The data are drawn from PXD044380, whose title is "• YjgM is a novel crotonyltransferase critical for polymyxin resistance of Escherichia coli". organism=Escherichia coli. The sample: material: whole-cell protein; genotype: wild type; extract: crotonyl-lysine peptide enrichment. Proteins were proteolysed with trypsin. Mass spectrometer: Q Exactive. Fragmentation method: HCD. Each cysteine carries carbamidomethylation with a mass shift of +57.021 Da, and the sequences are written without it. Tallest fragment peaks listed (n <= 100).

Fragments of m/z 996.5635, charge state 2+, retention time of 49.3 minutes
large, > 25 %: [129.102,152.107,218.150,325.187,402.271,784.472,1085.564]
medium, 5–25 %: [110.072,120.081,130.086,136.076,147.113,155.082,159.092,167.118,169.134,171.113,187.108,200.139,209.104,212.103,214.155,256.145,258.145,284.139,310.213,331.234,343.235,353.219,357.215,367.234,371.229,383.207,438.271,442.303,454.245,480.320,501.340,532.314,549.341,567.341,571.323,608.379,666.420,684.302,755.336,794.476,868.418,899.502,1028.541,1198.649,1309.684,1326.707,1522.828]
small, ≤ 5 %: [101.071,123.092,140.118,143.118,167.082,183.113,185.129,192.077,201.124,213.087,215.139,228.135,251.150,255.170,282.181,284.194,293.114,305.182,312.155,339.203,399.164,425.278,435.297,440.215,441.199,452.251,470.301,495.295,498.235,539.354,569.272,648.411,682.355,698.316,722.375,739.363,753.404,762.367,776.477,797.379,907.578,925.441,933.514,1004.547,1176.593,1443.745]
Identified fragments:
y1	147.11
y2	218.15
y3	331.23
y4	402.27
y5	501.34
y7	784.47
y8	899.50
y9	1028.54
y10	1085.56
y11	1198.65
y12	1326.71
y13	1522.83
b2	187.11
b4	357.22
b5	470.30
b6	666.42
b7	794.48
y1-18	129.10
y1-17	130.09
y2-18	200.14
y2-17	201.12
y12-17	1309.68
y13-17(2+)	753.40
b3-18	282.18
b4-18	339.20
b6-18	648.41
a5	442.30
int(SLG)	258.15
int(GLK(cr))	367.23
int(SLGL)	371.23
int(PWV)	383.21
int(DPW)	399.16
int(LK(cr)Q)	438.27
int(PWVA)	454.25
int(LGLK(cr))	480.32
int(GLK(cr)Q)	495.30
int(DPWV)	498.24
imm(Q)	101.07
imm(W)	159.09
Likeliest peptide: VSLGLK(cr)QLGEDPWVAIAK [0.99]
Modified residues: crotonylation on K6
Molecular formula: C93H150N22O26
Calculated monoisotopic mass: 1991.1092 Da
Mass error: +1.6 ppm
Organism: Escherichia coli
Residues the ladder does not order: V1-S2, L3-G4, P12-W13